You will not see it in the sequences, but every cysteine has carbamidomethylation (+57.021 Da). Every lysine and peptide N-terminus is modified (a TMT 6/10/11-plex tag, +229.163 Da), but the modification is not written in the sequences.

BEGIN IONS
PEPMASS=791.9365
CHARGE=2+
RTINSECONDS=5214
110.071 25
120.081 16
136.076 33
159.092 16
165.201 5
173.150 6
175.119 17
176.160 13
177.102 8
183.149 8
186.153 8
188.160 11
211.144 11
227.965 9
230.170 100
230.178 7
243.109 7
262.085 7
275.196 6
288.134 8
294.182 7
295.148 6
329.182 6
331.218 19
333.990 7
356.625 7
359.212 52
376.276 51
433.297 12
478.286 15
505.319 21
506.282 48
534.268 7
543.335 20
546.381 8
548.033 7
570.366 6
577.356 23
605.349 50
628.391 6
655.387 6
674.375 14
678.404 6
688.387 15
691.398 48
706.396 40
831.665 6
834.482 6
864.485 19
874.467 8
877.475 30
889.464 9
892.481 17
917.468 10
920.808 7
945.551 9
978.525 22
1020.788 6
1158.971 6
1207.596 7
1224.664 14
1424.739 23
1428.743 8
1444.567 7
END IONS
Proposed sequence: EFVTWWEK
Reliability: 99%
Formula: C72[13C]8H113N13[15N]2O18
Calculated monoisotopic mass: 1581.8597 Da
Explained intensity: 64%
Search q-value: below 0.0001
Source protein: NADH dehydrogenase [ubiquinone] 1 beta subcomplex subunit 9 (ND-B22, Q9VJZ4)
Protein's organism: Drosophila melanogaster
Neutral mass: 1581.858 Da
Order not fixed by the main ion series: none
Peak annotations:
- 376.276: y1
- 505.319: y2
- 691.398: y3
- 877.475: y4
- 978.525: y5
- 1224.664: y7
- 359.212: b1
- 506.282: b2
- 605.349: b3
- 706.396: b4
- 892.481: b5
- 1207.596: b7
- 674.375: y3-NH3
- 688.387: b4-H2O
- 874.467: b5-H2O
- 331.218: a1
- 478.286: a2
- 577.356: a3
- 678.404: a4
- 864.485: a5
- 288.134: int(TW)
- 534.268: int(FVTW)
- 120.081: Imm-F
- 159.092: Imm-W
- 230.170: tag ion

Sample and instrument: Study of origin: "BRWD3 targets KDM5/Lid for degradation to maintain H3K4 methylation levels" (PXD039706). Origin (species): Drosophila melanogaster. Recorded for this sample: material: embryos; time: 18-24 h after egg laying; extract: anti-HA immunoprecipitation; mixed conditions: BRWD3-HA IP and Oregon-R control IP, 3 replicates each. The proteins had been digested by trypsin. Instrument and fragmentation method: Orbitrap Fusion, HCD.